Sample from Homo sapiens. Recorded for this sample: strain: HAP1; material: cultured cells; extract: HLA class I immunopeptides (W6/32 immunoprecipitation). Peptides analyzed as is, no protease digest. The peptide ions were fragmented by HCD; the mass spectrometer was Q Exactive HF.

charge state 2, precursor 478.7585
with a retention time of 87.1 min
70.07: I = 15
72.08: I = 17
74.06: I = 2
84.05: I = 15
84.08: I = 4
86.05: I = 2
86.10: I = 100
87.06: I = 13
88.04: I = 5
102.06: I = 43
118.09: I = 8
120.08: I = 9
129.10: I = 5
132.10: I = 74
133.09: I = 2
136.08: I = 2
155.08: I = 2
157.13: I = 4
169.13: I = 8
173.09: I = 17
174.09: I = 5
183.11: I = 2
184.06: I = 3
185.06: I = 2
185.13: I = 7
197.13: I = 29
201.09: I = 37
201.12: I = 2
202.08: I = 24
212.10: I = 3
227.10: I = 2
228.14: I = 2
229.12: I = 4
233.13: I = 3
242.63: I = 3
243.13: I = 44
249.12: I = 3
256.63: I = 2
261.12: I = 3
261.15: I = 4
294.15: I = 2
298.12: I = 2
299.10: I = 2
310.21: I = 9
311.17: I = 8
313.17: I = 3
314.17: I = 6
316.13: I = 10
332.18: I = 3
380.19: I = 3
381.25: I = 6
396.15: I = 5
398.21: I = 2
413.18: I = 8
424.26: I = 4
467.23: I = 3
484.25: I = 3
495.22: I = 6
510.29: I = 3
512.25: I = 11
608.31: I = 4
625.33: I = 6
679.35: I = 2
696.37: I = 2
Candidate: NSNPVIAEL
Match confidence: 99%
Elemental formula: C41H69N11O15 | Calculated mass: 955.4975 Da | Precursor error: +5.2 ppm | Matched intensity: 87% | Cleavages seen: 7 of 8 | Source protein: Phosphatase and actin regulator 4 (PHACTR4, Q8IZ21) | Residues: 269-277 | Species: Homo sapiens | Precursor neutral mass: 955.502 Da | Order not shown by the fragments: N1-S2
Interpreted peaks:
70.07: I = 15 immonium P
72.08: I = 17 immonium V
74.06: I = 2 unassigned
84.05: I = 15 immonium E-H2O
84.08: I = 4 unassigned
86.05: I = 2 unassigned
86.10: I = 100 immonium L/I
87.06: I = 13 a1
88.04: I = 5 unassigned
102.06: I = 43 immonium E
118.09: I = 8 unassigned
120.08: I = 9 unassigned
129.10: I = 5 unassigned
132.10: I = 74 y1
133.09: I = 2 unassigned
136.08: I = 2 unassigned
155.08: I = 2 unassigned
157.13: I = 4 int(IA-CO)
169.13: I = 8 int(PV-CO)
173.09: I = 17 int(AE-CO)
174.09: I = 5 a2
183.11: I = 2 unassigned
184.06: I = 3 unassigned
185.06: I = 2 b2-NH3
185.13: I = 7 int(IA)
197.13: I = 29 int(PV)
201.09: I = 37 int(AE)
201.12: I = 2 unassigned
202.08: I = 24 b2
212.10: I = 3 int(NP)
227.10: I = 2 unassigned
228.14: I = 2 unassigned
229.12: I = 4 unassigned
233.13: I = 3 unassigned
242.63: I = 3 unassigned
243.13: I = 44 y2-H2O
249.12: I = 3 unassigned
256.63: I = 2 unassigned
261.12: I = 3 unassigned
261.15: I = 4 y2
294.15: I = 2 unassigned
298.12: I = 2 b3-H2O
299.10: I = 2 b3-NH3
310.21: I = 9 int(PVI)
311.17: I = 8 int(NPV)
313.17: I = 3 unassigned
314.17: I = 6 y3-H2O
316.13: I = 10 b3
332.18: I = 3 y3
380.19: I = 3 unassigned
381.25: I = 6 int(PVIA)
396.15: I = 5 b4-NH3
398.21: I = 2 int(SNPV)
413.18: I = 8 b4
424.26: I = 4 int(NPVI)
467.23: I = 3 unassigned
484.25: I = 3 a5
495.22: I = 6 b5-NH3
510.29: I = 3 int(PVIAE)
512.25: I = 11 b5
608.31: I = 4 b6-NH3
625.33: I = 6 b6
679.35: I = 2 b7-NH3
696.37: I = 2 b7